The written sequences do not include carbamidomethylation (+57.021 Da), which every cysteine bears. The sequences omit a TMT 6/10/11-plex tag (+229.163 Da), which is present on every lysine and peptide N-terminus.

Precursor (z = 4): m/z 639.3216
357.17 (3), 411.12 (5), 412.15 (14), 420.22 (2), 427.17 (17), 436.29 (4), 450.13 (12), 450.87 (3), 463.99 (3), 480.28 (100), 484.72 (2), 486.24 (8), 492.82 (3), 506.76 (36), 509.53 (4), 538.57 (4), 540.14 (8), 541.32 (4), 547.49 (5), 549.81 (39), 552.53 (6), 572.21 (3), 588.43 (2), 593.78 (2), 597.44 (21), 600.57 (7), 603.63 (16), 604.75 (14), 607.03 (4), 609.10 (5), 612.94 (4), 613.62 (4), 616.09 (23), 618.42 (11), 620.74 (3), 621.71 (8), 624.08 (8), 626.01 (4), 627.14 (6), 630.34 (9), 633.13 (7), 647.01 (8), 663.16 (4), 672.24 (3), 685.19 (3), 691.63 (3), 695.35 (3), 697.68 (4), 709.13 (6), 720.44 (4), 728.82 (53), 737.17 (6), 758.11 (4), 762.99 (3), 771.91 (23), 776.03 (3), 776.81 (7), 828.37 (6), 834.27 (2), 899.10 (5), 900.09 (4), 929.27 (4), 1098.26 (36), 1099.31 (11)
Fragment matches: 450.13 [b6++], 463.99 [y3+], 506.76 [b7++], 549.81 [y9++], 616.09 [b4+], 728.82 [b9++ or y10++], 737.17 [y6+], 771.91 [y11++], 1098.26 [y9+]
Plausible peptides: {"DAEAPWLSKPTYDSAECR": "90%"}
Chemical formula: C106[13C]8H174N26[15N]2O36S | Error: -0.1 ppm | Explained intensity: 36% | Precursor neutral mass: 2553.257 Da

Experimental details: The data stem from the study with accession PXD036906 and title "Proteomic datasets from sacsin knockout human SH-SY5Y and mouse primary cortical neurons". Biological source: Mus musculus. Proteolysis was carried out with trypsin. Fragmentation type: CID. Low-resolution MS/MS; allow 0.5 m/z on fragment masses.